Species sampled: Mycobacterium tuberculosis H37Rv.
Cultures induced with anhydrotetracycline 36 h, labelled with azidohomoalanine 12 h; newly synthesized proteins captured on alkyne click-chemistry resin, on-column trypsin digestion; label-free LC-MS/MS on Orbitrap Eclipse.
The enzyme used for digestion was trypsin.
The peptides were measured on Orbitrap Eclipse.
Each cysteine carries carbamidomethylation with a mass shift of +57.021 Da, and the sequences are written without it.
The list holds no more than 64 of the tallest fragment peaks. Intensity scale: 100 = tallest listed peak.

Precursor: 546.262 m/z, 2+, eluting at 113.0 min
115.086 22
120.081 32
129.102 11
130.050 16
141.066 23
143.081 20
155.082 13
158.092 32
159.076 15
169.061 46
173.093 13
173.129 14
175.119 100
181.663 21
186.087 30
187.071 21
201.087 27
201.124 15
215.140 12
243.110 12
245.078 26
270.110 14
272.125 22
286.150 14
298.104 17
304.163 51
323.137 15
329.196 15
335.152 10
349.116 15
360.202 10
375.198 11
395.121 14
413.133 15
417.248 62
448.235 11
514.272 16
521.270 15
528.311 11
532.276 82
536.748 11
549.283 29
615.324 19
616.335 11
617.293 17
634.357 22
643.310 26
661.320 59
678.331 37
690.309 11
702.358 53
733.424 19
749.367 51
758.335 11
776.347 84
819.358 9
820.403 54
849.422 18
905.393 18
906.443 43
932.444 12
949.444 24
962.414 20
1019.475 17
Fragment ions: y1 175.119, y2 335.152, y3 448.235, y4 549.283, y5 678.331, y6 749.367, y7 820.403, y8 949.444, b2 143.081, b3 272.125, y1-NH3 158.092, a2 115.086
Peptide matches: {"AAEAAETLCR": "99%"}
PTMs: only the fixed ones
Elemental formula: C43H74N14O17S
Calculated mass: 1090.5077 Da
Matched intensity: 26%
Backbone bonds with an ion: 8 of 9
Protein: Possible PhiRv2 prophage protein (Rv2650c, P71947)
Organism: Mycobacterium tuberculosis
Measured neutral mass: 1090.509 Da
Another precursor seems to contribute: EGEDEDLER [z=2] - b2 187.071, y2 304.163, y3 417.248, y4 532.276, y5 661.320, y6 776.347, y7 905.393, y8 962.414